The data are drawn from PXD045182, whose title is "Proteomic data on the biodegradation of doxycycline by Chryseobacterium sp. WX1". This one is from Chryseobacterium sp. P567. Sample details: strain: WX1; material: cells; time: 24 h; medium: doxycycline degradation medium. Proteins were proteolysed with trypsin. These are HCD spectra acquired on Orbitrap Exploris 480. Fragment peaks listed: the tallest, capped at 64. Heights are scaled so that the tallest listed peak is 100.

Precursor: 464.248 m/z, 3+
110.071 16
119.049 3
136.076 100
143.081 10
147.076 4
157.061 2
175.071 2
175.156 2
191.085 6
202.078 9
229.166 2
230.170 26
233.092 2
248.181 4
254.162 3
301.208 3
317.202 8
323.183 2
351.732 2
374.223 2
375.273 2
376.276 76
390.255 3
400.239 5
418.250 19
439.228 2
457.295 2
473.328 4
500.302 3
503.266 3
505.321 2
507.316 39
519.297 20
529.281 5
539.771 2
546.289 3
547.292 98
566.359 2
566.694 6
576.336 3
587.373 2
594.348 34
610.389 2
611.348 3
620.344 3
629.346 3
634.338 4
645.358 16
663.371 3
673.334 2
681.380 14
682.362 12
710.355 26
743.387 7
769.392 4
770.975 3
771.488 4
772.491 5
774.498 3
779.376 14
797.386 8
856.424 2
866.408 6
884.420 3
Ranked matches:
  (tmt)-STEYSSMK(tmt) - secure
Theoretical neutral mass: 1389.7216 Da
Explained intensity: 78%
Backbone bonds with an ion: 7 of 7
Specificity: one end was not made by the enzyme
Stretches of unproven order: none
Peaks accounted for:
| m/z | ion |
|---|---|
| 376.28 | y1 |
| 507.32 | y2 |
| 254.16 | y2(2+) |
| 594.35 | y3 |
| 681.38 | y4 |
| 317.20 | b1 |
| 418.25 | b2 |
| 547.29 | b3 |
| 710.36 | b4 |
| 797.39 | b5 |
| 884.42 | b6 |
| 576.34 | y3-H2O |
| 663.37 | y4-H2O |
| 400.24 | b2-H2O |
| 529.28 | b3-H2O |
| 779.38 | b5-H2O |
| 866.41 | b6-H2O |
| 390.26 | a2 |
| 519.30 | a3 |
| 682.36 | a4 |
| 769.39 | a5 |
| 856.42 | a6 |
| 147.08 | int. SS-CO |
| 157.06 | int. SS-H2O |
| 175.07 | int. SS |
| 136.08 | imm. Y |
| 230.17 | intact tag |